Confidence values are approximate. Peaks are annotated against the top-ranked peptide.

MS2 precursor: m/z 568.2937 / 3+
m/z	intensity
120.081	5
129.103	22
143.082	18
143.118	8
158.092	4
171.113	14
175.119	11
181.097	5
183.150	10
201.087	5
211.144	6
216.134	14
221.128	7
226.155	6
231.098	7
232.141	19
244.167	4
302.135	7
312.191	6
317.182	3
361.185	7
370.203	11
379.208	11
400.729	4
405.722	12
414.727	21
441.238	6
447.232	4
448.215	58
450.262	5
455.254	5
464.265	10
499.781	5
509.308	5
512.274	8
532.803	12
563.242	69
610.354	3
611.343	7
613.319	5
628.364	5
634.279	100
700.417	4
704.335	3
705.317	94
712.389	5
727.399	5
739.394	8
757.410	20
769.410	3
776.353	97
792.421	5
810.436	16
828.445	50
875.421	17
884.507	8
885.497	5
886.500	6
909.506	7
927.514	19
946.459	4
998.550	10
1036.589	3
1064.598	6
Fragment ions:
| m/z | ion |
|---|---|
| 175.119 | y1+ +R |
| 232.141 | y2+ +G |
| 361.185 | y3+ +Q(+0.98) |
| 181.097 | y3++ |
| 448.215 | y4+ +S |
| 563.242 | y5+ +D |
| 634.279 | y6+ +A |
| 705.317 | y7+ +A |
| 776.353 | y8+ +A |
| 875.421 | y9+ +V |
| 946.459 | y10+ +A |
| 216.134 | b2+ +SK |
| 317.182 | b3+ +T |
| 628.364 | b6+ +PLT |
| 757.410 | b7+ +E |
| 379.208 | b7++ |
| 828.445 | b8+ +A |
| 414.727 | b8++ |
| 927.514 | b9+ +V |
| 464.265 | b9++ |
| 998.550 | b10+ +A |
| 499.781 | b10++ |
| 158.092 | y1-NH3+ |
| 509.308 | b5-H2O+ |
| 610.354 | b6-H2O+ |
| 611.343 | b6-NH3+ |
| 739.394 | b7-H2O+ |
| 370.203 | b7-H2O++ |
| 810.436 | b8-H2O+ |
| 405.722 | b8-H2O++ |
| 909.506 | b9-H2O+ |
| 455.254 | b9-H2O++ |
| 143.082 | AA internal |
| 143.118 | AV-CO internal |
| 171.113 | AV internal |
| 183.150 | PL-CO internal |
| 201.087 | EA internal |
| 211.144 | PL internal |
| 231.098 | TE internal |
| 302.135 | TEA internal |
| 312.191 | TPL internal |
| 441.238 | PLTE internal |
| 512.274 | PLTEA internal |
Proposed peptide: SKTPLTEAVAAADSQ(+0.98)GR, probability 99%
Mods: deamidation on Q15 | Chemical formula: C70H119N21O28 | Monoisotopic mass: 1701.8533 Da | Precursor mass error: +3.5 ppm | Explained intensity: 86% | Cleavages seen: 13 of 16 | Measured neutral mass: 1701.859 Da

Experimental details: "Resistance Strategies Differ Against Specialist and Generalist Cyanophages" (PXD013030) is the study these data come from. The sample: organism: Synechococcus; treatment: cyanophage infection. Cleaved with trypsin. Recorded with HCD fragmentation (instrument: Q Exactive).